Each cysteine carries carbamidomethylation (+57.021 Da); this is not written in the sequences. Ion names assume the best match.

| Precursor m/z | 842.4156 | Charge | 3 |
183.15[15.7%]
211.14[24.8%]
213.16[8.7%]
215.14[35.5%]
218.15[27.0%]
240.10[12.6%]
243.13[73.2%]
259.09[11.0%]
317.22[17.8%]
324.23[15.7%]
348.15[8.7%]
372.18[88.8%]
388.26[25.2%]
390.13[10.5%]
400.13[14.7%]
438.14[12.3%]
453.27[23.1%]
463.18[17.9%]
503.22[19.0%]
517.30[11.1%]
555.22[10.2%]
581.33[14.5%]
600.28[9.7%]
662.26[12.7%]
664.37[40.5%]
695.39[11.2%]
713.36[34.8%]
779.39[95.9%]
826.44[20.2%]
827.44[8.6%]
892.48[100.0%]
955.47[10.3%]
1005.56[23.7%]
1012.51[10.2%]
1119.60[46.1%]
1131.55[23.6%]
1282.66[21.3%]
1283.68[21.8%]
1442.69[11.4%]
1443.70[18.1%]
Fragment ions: 218.15 = y2 +AK, 317.22 = y3 +V, 388.26 = y4 +A, 517.30 = y5 +E, 664.37 = y6 +F, 779.39 = y7 +D, 892.48 = y8 +L, 1005.56 = y9 +L, 1119.60 = y10 +N, 1282.66 = y11 +Y, 1442.69 = y12 +C, 243.13 = b2 +IE, 372.18 = b3 +E, 503.22 = b4 +M, 600.28 = b5 +P, 713.36 = b6 +L, 826.44 = b7 +L, 215.14 = a2, 183.15 = int. PL-CO, 211.14 = int. PL, 259.09 = int. EE, 324.23 = int. PLL, 348.15 = int. FEA, 390.13 = int. EEM, 438.14 = int. CYN, 453.27 = int. PLLE, 463.18 = int. DFEA, 581.33 = int. PLLEQ, 1443.70 = y12 M+1
Candidate: IEEMPLLEQCYNLLDFEAVAK
P(correct): 99%
Competing matches: none close
PTMs: only the fixed ones | Molecular formula: C113H177N25O36S2 | Calculated mass: 2524.2229 Da | Intensity explained: 86% | Bonds covered: 17 of 20 | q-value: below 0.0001 | Protein: L-lactate dehydrogenase (cytochrome) (SMACR_00944, A0A8S8ZPE8) | Protein positions: 103-123 | Taxon: Sordaria macrospora

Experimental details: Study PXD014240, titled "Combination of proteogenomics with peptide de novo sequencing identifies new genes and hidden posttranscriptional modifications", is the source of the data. Species: Sordaria macrospora. Sample conditions: strain: R19027 (wild type); genotype: wild type; genome: PRJNA391581; material: mycelium; time: 7 days; medium: BMM liquid medium; method: trypsin digestion, pH 8. The protease here was trypsin.